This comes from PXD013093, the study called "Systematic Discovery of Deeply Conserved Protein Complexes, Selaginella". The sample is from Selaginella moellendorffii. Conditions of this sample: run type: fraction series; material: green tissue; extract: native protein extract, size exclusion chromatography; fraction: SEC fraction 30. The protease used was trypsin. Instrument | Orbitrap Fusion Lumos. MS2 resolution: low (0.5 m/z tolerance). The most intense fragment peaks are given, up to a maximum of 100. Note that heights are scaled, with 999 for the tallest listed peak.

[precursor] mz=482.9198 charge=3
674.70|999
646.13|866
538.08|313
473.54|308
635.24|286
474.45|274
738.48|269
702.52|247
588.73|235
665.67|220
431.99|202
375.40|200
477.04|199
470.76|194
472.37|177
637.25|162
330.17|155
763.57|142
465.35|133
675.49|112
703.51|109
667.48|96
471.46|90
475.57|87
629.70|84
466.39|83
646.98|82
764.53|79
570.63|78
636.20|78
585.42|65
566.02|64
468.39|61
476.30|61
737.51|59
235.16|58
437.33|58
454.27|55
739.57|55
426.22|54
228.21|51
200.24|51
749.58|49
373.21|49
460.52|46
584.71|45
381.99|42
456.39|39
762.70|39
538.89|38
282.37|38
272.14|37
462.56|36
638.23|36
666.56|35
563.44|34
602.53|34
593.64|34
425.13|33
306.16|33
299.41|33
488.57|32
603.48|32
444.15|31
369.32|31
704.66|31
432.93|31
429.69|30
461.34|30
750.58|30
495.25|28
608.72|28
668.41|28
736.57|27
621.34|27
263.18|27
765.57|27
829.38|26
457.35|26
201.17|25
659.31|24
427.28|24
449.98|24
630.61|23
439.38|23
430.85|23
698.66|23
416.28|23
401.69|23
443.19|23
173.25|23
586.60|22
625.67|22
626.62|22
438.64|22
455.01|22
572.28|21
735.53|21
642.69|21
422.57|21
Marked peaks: 272.14 = b(3)+, 373.21 = b(4)+, 375.40 = y(7)++, 426.22 = y(4)+, 431.99 = y(8)++, 472.37 = b(5)+, 477.04 = precursor-H2O+++, 538.08 = y(10)++, 585.42 = b(6)+, 586.60 = b(6)+ M+1, 588.73 = y(11)++, 646.13 = y(12)++, 674.70 = y(13)++
Best candidate: VGDTVLIGEHGGHR - 99%
PTMs: none
Chemical formula: C61H99N21O20
Theoretical neutral mass: 1445.7375 Da
Share of listed intensity explained: 38%
Cleavages seen: 8 of 13
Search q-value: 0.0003
Source protein: 10 kDa chaperonin (SELMODRAFT_74469, D8QN84)
Position in protein: 72-85
Protein's organism: Selaginella moellendorffii
Stretches of unproven order: G8-H10, G11-R14